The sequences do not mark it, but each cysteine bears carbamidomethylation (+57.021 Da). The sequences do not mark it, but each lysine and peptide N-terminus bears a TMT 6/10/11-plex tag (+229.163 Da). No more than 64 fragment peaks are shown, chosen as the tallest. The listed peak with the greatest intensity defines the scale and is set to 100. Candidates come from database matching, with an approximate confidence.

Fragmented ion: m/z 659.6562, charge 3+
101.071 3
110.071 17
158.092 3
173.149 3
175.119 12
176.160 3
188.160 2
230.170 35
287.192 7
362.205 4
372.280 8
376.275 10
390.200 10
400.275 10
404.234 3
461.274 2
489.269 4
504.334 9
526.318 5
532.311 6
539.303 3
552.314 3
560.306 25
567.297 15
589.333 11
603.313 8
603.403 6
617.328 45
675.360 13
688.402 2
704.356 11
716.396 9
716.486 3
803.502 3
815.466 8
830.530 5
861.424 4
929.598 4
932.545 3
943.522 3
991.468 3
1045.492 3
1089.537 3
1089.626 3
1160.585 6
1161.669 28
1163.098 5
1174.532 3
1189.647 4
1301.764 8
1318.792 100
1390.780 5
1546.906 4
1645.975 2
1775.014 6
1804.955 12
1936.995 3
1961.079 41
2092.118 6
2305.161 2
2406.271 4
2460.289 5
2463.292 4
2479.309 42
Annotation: 175.12 is y(1) +R, 552.31 is y(4) +TYL, 1045.49 is y(9), 1174.53 is y(10) +E, 404.23 is b(2) +SS, 567.30 is b(3) +Y, 704.36 is b(4) +H, 158.09 is y(1)-NH3, 539.30 is a(3), 110.07 is H immonium, 230.17 is tag ion
Possible peptides:
1) SSYHVEGTGYDTYLR - highly likely
Formula: C85[13C]4H130N21[15N]O29 | Matched intensity: 17% | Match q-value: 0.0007 | Protein match: FHF complex subunit HOOK interacting protein 2A (FHIP2A, Q5W0V3) | Taxon: Homo sapiens | Residues the ladder does not order: S1-S2, G7-D11, T12-L14

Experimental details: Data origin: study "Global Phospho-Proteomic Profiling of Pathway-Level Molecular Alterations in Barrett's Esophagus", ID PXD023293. Derived from Homo sapiens. Enzymatic digestion was performed using trypsin. Acquisition was done on Q Exactive HF-X. Charge deconvolution was applied to those fragments whose charge was readable.